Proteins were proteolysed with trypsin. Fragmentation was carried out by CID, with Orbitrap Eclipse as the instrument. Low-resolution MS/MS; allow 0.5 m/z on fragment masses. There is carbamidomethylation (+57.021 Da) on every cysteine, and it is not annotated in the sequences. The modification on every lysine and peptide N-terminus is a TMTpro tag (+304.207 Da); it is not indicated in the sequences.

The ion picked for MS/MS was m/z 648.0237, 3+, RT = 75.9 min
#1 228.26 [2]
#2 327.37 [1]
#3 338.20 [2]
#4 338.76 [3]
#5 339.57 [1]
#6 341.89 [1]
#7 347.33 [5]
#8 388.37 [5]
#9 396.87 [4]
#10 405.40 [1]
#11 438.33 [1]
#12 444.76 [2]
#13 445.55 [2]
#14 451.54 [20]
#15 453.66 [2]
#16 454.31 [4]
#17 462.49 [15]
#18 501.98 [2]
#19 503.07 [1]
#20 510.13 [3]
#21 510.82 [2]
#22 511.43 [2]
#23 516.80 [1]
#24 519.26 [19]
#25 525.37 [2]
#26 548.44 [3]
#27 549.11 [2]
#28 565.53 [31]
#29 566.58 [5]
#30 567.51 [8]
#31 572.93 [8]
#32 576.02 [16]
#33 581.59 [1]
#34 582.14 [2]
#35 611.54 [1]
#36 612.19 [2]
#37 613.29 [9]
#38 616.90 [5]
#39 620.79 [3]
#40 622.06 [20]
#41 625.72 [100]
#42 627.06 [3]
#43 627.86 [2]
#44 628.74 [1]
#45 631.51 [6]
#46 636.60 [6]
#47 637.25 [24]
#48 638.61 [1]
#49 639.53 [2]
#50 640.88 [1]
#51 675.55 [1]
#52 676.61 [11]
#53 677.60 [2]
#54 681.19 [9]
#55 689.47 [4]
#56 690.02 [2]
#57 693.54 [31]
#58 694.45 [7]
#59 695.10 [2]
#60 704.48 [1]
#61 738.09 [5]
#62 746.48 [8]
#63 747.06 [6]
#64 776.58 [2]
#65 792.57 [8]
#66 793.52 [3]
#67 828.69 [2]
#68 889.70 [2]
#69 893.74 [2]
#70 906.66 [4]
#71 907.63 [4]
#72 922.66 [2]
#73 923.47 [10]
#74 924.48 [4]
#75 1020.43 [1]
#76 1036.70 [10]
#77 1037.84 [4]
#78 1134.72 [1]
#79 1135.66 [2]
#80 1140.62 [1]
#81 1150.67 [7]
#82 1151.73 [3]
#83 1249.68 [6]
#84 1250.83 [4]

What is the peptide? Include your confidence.
  VDEQM(ox)LNVQNK [very high]

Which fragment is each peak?
451.54: y(1), 565.53: y(2), 693.54: y(3), 347.33: y(3) 2+, 792.57: y(4), 396.87: y(4) 2+, 906.66: y(5), 923.47: b(5), 462.49: b(5) 2+, 1036.70: b(6), 1150.67: b(7), 576.02: b(7) 2+, 1249.68: b(8), 625.72: b(8) 2+, 689.47: b(9) 2+, 746.48: b(10) 2+, 548.44: y(2)-NH3, 676.61: y(3)-NH3, 519.26: b(2) or b(6) 2+, 566.58: y(2) 13C, 677.60: y(3)-NH3 13C, 694.45: y(3) 13C, 793.52: y(4) 13C, 924.48: b(5) 13C, 1037.84: b(6) 13C, 1151.73: b(7) 13C, 1250.83: b(8) 13C